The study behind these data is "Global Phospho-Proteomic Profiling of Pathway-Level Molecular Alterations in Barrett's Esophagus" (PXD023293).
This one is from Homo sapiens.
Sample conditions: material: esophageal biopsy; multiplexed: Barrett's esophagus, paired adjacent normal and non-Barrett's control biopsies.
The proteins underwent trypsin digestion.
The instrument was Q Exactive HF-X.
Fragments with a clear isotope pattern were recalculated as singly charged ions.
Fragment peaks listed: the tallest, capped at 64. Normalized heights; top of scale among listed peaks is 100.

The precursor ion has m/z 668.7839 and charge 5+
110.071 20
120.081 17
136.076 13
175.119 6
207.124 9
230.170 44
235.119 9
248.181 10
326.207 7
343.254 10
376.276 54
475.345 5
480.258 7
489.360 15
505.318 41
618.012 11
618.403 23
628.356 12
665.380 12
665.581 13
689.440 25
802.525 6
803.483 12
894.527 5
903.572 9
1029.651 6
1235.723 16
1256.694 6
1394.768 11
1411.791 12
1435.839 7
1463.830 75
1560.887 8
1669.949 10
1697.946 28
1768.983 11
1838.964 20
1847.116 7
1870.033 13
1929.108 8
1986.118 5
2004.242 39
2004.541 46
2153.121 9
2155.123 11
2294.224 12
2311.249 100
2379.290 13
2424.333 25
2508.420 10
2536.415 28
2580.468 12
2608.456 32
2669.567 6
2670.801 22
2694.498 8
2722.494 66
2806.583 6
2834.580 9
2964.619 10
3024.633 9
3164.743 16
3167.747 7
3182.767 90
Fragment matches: 376.276 y1 +K[TMT6plex], 505.318 y2 +E, 618.403 y3 +I, 803.483 y5 +AN, 1029.651 y7 +LL, 1929.108 y13, 894.527 b3 +[TMT6plex]-K[TMT6plex]C[Carbamidomethyl]F, 1411.791 b7, 1838.964 b11, 2311.249 b13 +K[TMT6plex]D, 2424.333 b14 +L, 2608.456 b16 +LA, 2722.494 b17 +N, 2964.619 b19 +IE, 1394.768 b7-NH3, 2294.224 b13-NH3, 2580.468 a16, 2694.498 a17, 665.380 parent-NH3^5, 120.081 imm. F, 230.170 tag ion, 665.581 parent-NH3^5 isotope
Proposed sequence: [TMT6plex]-K[TMT6plex]C[Carbamidomethyl]FVFDRPTNDK[TMT6plex]DLLANIEK[TMT6plex] (0.99)
Mods: a TMT 6/10/11-plex tag on the N-terminus, a TMT 6/10/11-plex tag on K1, carbamidomethylation on C2, a TMT 6/10/11-plex tag on K12 and a TMT 6/10/11-plex tag on K20
Chemical formula: C139[13C]16H251N33[15N]4O41S
Calculated monoisotopic mass: 3338.8832 Da
Bonds covered: 10 of 19
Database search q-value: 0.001
Protein match: Guanylate-binding protein 6 (GBP6, Q6ZN66)
Protein positions: 232-251
Organism: Homo sapiens
Precursor neutral mass: 3338.883 Da
Order taken from the database: K1-F3, V4-R7, P8-D11, K12-D13